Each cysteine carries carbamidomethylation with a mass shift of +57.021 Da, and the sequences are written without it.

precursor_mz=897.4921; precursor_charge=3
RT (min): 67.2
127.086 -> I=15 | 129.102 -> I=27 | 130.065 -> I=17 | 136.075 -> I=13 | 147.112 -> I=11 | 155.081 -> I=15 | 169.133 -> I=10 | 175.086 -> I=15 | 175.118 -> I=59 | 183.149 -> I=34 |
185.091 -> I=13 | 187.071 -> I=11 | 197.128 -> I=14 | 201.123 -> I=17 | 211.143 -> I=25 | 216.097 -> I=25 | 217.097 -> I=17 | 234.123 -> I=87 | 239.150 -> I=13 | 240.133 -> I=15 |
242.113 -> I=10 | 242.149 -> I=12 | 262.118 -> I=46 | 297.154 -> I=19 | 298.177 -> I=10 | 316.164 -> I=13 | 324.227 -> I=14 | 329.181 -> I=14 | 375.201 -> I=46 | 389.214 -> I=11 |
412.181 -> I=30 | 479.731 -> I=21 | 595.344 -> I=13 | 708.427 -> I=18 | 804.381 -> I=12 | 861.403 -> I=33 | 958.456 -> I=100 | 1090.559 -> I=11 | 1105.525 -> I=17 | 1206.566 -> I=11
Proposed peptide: SPSPLLLPAQDAVTPLSETEAVDLVK [uncertain]
Neutral mass: 2689.454 Da
Ions assigned:
127.086 -> I=15 = n/a | 129.102 -> I=27 = y1-H2O | 130.065 -> I=17 = n/a | 136.075 -> I=13 = n/a | 147.112 -> I=11 = y1 | 155.081 -> I=15 = n/a | 169.133 -> I=10 = n/a | 175.086 -> I=15 = n/a | 175.118 -> I=59 = n/a | 183.149 -> I=34 = n/a |
185.091 -> I=13 = b2 | 187.071 -> I=11 = n/a | 197.128 -> I=14 = n/a | 201.123 -> I=17 = n/a | 211.143 -> I=25 = n/a | 216.097 -> I=25 = n/a | 217.097 -> I=17 = n/a | 234.123 -> I=87 = n/a | 239.150 -> I=13 = n/a | 240.133 -> I=15 = n/a |
242.113 -> I=10 = n/a | 242.149 -> I=12 = n/a | 262.118 -> I=46 = n/a | 297.154 -> I=19 = n/a | 298.177 -> I=10 = n/a | 316.164 -> I=13 = n/a | 324.227 -> I=14 = n/a | 329.181 -> I=14 = n/a | 375.201 -> I=46 = n/a | 389.214 -> I=11 = n/a |
412.181 -> I=30 = n/a | 479.731 -> I=21 = n/a | 595.344 -> I=13 = b6 | 708.427 -> I=18 = b7 | 804.381 -> I=12 = n/a | 861.403 -> I=33 = n/a | 958.456 -> I=100 = n/a | 1090.559 -> I=11 = y10 | 1105.525 -> I=17 = n/a | 1206.566 -> I=11 = n/a

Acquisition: The protease here was trypsin. Acquired with HCD fragmentation.